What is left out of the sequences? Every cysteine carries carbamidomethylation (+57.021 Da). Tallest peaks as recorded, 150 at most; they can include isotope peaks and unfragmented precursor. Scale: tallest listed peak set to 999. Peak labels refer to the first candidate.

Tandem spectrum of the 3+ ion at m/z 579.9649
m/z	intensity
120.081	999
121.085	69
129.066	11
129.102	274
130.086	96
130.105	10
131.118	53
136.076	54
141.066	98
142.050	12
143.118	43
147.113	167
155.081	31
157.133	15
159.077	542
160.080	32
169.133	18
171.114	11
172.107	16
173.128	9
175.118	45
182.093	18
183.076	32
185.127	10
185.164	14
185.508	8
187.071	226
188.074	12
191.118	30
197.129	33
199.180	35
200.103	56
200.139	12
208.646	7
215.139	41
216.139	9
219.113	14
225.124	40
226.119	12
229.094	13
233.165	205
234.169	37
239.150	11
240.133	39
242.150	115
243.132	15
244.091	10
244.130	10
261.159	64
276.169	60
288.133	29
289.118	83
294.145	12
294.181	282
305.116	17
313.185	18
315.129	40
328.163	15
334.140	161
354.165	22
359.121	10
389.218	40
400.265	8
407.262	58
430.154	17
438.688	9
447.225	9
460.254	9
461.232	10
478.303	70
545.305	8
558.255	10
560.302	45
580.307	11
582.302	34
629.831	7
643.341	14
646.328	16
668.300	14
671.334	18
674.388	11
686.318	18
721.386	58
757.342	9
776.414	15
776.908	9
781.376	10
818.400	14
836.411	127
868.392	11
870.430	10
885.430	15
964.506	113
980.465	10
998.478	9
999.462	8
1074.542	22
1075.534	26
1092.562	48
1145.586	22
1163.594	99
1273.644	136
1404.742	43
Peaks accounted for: 147.11 [y1 +K] | 294.18 [y2 +F] | 407.26 [y3 +L] | 478.30 [y4 +A] | 721.39 [y6 +NE] | 836.41 [y7 +D] | 964.51 [y8 +K] | 1092.56 [y9 +Q] | 1163.59 [y10 +A] | 582.30 [y10²⁺] | 1404.74 [y12 +LQ] | 776.41 [y13²⁺ +F] | 187.07 [b2 +DA] | 334.14 [b3 +F] | 447.23 [b4 +L] | 646.33 [b6 +QA] | 129.10 [y1-H2O] | 130.09 [y1-NH3] | 276.17 [y2-H2O] | 818.40 [y7-H2O] | 1074.54 [y9-H2O] | 1075.53 [y9-NH3] | 1145.59 [y10-H2O] | 1273.64 [y11-H2O] | 558.26 [b5-NH3] | 757.34 [b7-NH3] | 885.43 [b8-NH3] | 159.08 [a2] | 157.13 [int. AL-CO] | 172.11 [int. QA-CO] | 185.13 [int. AL] | 191.12 [int. AF-CO] | 200.10 [int. QA] | 219.11 [int. AF] | 233.17 [int. FL-CO] | 242.15 [int. LQ] | 244.09 [int. NE] | 244.13 [int. KD] | 261.16 [int. FL] | 313.19 [int. LQA] | 315.13 [int. NEA] | 328.16 [int. QAQ] | 359.12 [int. DNE] | 389.22 [int. FLQ] | 430.15 [int. DNEA] | 460.25 [int. AFLQ] | 120.08 [F immonium] | 121.09 [F immonium isotope] | 130.11 [y1-H2O isotope] | 160.08 [a2 isotope] | 188.07 [b2 isotope] | 234.17 [int. FL-CO isotope]
Potential peptides:
1. DAFLQAQKDNEALFK 0.99
PTMs: none
Monoisotopic mass: 1736.8733 Da
Error: -0.3 ppm
Bonds covered: 12 of 14
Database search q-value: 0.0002
Observed mass: 1736.873 Da
Order taken from the database: D1-A2, N10-E11

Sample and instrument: The sample under study is from Verticillium dahliae JR2. Conditions of this sample: strain: JR2; material: mycelium; medium: potato dextrose medium; time: 5 days growth; extract: GFP-Trap pull-down eluate. Digestion protease: trypsin. MS used: Q Exactive HF. Fragment peaks have been charge-reduced to 1+ wherever their charge could be determined.